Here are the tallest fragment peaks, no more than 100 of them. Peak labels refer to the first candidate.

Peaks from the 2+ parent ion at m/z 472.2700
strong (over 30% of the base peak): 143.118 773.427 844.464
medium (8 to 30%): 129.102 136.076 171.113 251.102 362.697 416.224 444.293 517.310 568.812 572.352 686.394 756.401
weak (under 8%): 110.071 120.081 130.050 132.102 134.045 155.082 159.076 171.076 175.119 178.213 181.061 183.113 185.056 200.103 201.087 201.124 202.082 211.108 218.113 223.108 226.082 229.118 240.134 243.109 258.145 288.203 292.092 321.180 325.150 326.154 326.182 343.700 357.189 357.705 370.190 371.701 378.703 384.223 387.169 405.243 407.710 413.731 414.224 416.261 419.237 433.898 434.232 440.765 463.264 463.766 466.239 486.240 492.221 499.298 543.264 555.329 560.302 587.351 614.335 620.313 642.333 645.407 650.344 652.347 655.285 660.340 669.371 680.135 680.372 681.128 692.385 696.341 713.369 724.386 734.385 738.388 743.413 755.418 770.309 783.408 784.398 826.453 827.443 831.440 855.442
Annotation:
y1: 132.102
a2: 143.118
internal AS: 159.076
b2: 171.113
internal SN: 202.082
b3-H2O: 240.134
internal NQ: 243.109
b3: 258.145
y6++: 343.700
b7++: 357.189
y7-NH3++: 378.703
y8-H2O++: 413.731
y8-NH3++: 414.224
y4: 444.293
parent-H2O++: 463.264
y5-NH3: 555.329
y5: 572.352
y6-NH3: 669.371
y6: 686.394
b7-NH3: 696.341
b7: 713.369
y7-H2O: 755.418
y7-NH3: 756.401
y7: 773.427
y8-H2O: 826.453
y8-NH3: 827.443
y8: 844.464
Peptide call: VASNQGRVL
Confidence: 99%
Close rivals: none
PTMs: none
Elemental formula: C39H70N14O13
Cleavages seen: 7 of 8
Source protein: Actin filament-associated protein 1-like 1 (AFAP1L1, Q8TED9)
Protein positions: 749-757
Species: Homo sapiens
Measured neutral mass: 942.525 Da

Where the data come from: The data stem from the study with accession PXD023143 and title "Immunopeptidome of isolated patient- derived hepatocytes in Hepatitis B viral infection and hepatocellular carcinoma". The sample was taken from Homo sapiens. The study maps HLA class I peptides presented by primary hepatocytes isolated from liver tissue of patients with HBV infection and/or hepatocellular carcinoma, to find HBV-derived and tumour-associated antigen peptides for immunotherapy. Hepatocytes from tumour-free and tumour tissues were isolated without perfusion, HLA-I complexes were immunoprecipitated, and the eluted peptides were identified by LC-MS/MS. Recorded for this sample: extract: HLA-I bound peptides (immunoprecipitation). The peptides went into the measurement without being digested by a protease. Instrument: Orbitrap Fusion Lumos, HCD.